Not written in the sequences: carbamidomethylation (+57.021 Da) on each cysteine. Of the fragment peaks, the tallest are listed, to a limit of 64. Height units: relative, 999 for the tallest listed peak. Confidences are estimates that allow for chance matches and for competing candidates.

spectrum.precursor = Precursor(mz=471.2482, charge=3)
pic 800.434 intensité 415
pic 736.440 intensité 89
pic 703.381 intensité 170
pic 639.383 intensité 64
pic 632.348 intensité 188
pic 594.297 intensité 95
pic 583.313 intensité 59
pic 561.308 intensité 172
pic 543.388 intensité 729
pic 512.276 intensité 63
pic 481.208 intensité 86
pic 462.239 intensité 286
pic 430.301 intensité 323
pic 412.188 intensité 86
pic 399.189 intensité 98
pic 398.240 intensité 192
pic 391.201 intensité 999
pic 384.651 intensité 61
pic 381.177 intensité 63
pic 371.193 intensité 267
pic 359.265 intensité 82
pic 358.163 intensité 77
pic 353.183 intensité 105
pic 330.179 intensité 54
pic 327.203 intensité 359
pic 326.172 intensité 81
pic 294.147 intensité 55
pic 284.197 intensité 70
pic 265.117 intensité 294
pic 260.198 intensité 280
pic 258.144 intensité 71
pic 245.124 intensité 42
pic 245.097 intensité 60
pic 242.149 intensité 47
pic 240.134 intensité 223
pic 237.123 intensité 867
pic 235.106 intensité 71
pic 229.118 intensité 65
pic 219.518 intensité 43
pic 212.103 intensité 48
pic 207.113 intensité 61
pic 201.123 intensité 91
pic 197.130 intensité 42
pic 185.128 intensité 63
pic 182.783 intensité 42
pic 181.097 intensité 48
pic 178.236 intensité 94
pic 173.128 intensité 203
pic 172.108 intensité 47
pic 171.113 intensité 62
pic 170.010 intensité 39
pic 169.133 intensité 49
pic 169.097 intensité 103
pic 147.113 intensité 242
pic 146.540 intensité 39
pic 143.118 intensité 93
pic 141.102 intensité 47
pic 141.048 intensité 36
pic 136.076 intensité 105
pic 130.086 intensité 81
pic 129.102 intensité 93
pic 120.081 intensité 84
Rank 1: TYFSLPAAVAPM[Oxidation]K
Chance of being right: 0.99
PTMs: oxidation on M12
Chemical formula: C66H102N14O18S
Calculated mass: 1410.7217 Da
Mass error: +0.7 ppm
Intensity explained: 66%
Backbone bonds with an ion: 10 of 12
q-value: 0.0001
Protein match: Glycine--tRNA ligase (LOC113494610, A0A7E5VKI3)
Observed mass: 1410.723 Da
Explained peaks:
120.081,immonium F
129.102,y1-18
130.086,y1-17
136.076,immonium Y
141.102,internal-PA-28
143.118,internal-AV-28
147.113,y1
169.097,internal-PA
171.113,internal-AV
173.128,internal-SL-28
201.123,internal-SL
207.113,internal-FS-28
235.106,internal-FS
237.123,a2
240.134,internal-PAA
242.149,internal-AAV
245.097,internal-PM[Oxidation]
265.117,b2
294.147,y2
327.203,y3-64
391.201,y3
398.240,y4-64
412.188,b3
462.239,y4
481.208,b4-18
561.308,y5
594.297,b5-18
632.348,y6
639.383,y7-64
703.381,y7
736.440,y8-64
800.434,y8

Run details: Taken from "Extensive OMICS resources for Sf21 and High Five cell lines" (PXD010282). The study covers Spodoptera frugiperda and Trichoplusia ni. Experimental condition: strain: High Five; material: cells; extract: tryptic peptides, high pH reversed-phase prefractionated; method: MaxQuant Andromeda peak list, HCD FTMS. The peptides result from digestion with trypsin. These are deconvoluted peaks, so an ion of higher charge, the precursor included, can appear at its 1+ m/z.